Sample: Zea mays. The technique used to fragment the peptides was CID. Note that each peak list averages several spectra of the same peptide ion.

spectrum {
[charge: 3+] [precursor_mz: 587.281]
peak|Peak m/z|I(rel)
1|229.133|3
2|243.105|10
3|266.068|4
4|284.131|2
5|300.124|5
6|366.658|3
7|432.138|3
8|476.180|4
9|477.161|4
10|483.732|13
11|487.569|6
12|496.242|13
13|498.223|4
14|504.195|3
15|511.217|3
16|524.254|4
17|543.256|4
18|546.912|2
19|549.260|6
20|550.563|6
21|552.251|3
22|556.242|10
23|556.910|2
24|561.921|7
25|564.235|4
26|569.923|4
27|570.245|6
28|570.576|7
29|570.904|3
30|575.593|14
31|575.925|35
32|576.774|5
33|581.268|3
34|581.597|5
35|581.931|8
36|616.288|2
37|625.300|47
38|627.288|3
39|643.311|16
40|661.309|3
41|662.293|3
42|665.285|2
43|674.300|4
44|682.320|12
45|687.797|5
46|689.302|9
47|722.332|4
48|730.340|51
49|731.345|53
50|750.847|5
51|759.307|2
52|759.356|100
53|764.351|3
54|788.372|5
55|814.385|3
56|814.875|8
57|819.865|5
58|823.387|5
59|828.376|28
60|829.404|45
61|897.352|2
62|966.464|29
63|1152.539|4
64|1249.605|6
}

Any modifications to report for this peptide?
No.

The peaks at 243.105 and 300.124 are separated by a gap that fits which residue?
Gap: 57.019 | Match: glycine (G) | Residue mass: 57.021

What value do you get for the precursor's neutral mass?
1758.821 Da; that is (m/z − 1.00728) times 3.

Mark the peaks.
y4: 496.24
y5 +F: 643.31
y6 +S: 730.34
y7 +V: 829.40
y8 +H: 966.46
y8++: 483.73
y9 +W: 1152.54
y9++: 576.77
y10++ +P: 625.30
y11++ +N: 682.32
y12+++ +P: 487.57
y13++ +G: 759.36
y14++ +Q: 823.39
y14+++: 549.26
b2 +NQ: 243.11
b3 +G: 300.12
b5 +PN: 511.22
y10-H2O++: 616.29
y12-NH3++: 722.33
y13-NH3++: 750.85
y14-H2O++: 814.39
y14-NH3++: 814.88
p-H2O+++: 581.27
p-NH3+++: 581.60
internal PW: 284.13
internal PNPWHV: 731.35
p-NH3+++ M+1: 581.93

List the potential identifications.
NQGPNPWHVSFSYAR, probability 99%